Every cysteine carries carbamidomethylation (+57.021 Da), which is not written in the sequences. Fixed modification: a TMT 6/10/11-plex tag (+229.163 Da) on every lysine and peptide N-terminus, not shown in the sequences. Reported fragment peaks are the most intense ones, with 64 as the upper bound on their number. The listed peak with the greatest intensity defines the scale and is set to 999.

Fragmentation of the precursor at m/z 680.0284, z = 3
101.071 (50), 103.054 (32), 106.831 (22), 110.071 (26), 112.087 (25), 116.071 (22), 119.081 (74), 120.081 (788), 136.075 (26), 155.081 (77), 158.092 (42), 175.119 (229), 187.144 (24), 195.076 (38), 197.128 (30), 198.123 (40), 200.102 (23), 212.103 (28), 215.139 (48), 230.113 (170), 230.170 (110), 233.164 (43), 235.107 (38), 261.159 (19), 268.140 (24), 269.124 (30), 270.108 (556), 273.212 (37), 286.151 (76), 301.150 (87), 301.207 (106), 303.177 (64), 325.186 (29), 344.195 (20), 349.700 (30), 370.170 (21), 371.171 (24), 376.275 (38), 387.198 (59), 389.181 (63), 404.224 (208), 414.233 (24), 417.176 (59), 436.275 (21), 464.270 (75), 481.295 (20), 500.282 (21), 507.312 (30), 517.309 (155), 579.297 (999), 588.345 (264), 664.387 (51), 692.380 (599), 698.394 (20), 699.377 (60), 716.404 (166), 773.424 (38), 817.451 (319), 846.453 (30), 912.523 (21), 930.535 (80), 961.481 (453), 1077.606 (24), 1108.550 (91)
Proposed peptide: AYDLPGDFLTQALTQR
Estimated probability: 99%
Alternative assignments: none
Calculated monoisotopic mass: 2037.0734 Da
Bond coverage: 14 of 15
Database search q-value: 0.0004
Protein: E3 UFM1-protein ligase 1 (Ufl1, Q8CCJ3)
Neutral mass: 2037.063 Da
Explained peaks: 175.119 = y1, 303.177 = y2, 404.224 = y3, 517.309 = y4, 588.345 = y5, 716.404 = y6, 817.451 = y7, 930.535 = y8, 1077.606 = y9, 301.207 = b1, 464.270 = b2, 579.297 = b3, 692.380 = b4, 846.453 = b6, 961.481 = b7, 1108.550 = b8, 158.092 = y1-NH3, 286.151 = y2-NH3, 387.198 = y3-NH3, 500.282 = y4-NH3, 698.394 = y6-H2O, 699.377 = y6-NH3, 349.700 = y6-H2O(2+), 912.523 = y8-H2O, 273.212 = a1, 436.275 = a2, 664.387 = a4, 155.081 = PG internal, 187.144 = LT-CO internal, 197.128 = LT-H2O internal, 200.102 = QA internal, 212.103 = TQ-H2O internal, 215.139 = LT internal, 230.113 = TQ internal, 233.164 = FL-CO internal, 261.159 = FL internal, 270.108 = PGD internal, 301.150 = TQA internal, 414.233 = LTQA internal, 417.176 = PGDF internal, 101.071 = Q immonium, 112.087 = R-NH3 immonium, 120.081 = F immonium, 136.075 = Y immonium, 230.170 = cleaved tag

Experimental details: Taxon: Mus musculus. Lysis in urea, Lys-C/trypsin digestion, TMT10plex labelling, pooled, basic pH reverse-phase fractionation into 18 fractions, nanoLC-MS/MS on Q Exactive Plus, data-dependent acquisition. Sample conditions: material: primary lung fibroblasts; tmt channels: control, hypoosmotic, hyperosmotic, low temperature, high temperature (duplicates) mixed in one run. The digest was prepared with trypsin. Peptide fragmentation: HCD.